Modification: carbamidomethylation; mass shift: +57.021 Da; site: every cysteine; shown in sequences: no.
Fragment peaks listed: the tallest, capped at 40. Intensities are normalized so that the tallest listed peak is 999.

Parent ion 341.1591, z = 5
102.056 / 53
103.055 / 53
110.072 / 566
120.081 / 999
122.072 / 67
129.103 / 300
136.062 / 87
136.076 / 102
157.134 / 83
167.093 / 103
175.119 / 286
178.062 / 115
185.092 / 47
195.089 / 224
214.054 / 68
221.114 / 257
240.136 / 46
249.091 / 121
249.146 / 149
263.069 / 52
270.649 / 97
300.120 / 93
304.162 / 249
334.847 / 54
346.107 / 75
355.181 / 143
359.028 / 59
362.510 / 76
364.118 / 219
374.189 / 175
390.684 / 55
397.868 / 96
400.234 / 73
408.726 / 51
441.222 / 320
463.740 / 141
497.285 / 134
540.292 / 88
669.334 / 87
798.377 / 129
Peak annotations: {"y(1) +R": 175.119, "y(2) +E": 304.162, "y(3) +H": 441.222, "y(3) 2+": 221.114, "y(4) +V": 540.292, "y(4) 2+": 270.649, "y(5) +E": 669.334, "y(6) +E": 798.377, "y(7) 2+ +K": 463.740, "y(8) 3+ +H": 355.181, "y(9) 3+ +G": 374.189, "y(10) 3+ +A": 397.868, "b(2) +TM[+15.9949]": 249.091, "b(3) +D": 364.118, "y(6)-H2O 2+": 390.684, "b(2)-CH4SO": 185.092, "b(3)-CH4SO": 300.120, "b(3)-H2O": 346.107, "GH-CO internal": 167.093, "GH internal": 195.089, "M[+15.9949]D internal": 263.069, "imm(E)": 102.056, "imm(H)": 110.072, "imm(F)": 120.081}
Interpretation: TM[+15.9949]DFAGHKEEVHER [secure]
Modified residues: oxidation on M2 | Calculated monoisotopic mass: 1700.7577 Da | Matched intensity: 76% | Bonds covered: 12 of 13 | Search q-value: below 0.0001 | Protein match: Ketol-acid reductoisomerase, mitochondrial (ilv-2, P38674) | Residues: 56-69 | Protein's organism: Neurospora crassa | Precursor neutral mass: 1700.759 Da

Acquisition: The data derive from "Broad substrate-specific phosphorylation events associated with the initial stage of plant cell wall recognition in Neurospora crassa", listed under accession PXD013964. In terms of species, the sample is from Neurospora crassa. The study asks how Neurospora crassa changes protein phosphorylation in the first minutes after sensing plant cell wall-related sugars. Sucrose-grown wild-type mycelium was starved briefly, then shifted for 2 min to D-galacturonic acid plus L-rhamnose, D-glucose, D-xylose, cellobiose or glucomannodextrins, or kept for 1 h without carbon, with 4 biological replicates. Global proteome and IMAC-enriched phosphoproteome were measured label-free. The sample: strain: FGSC 2489; genotype: wild type; medium: Vogel's salts, pre-grown on 2% sucrose; treatment: cellobiose; dose: 0.5%; time: 2 minute. The digesting enzyme was trypsin. MS instrument: Q Exactive.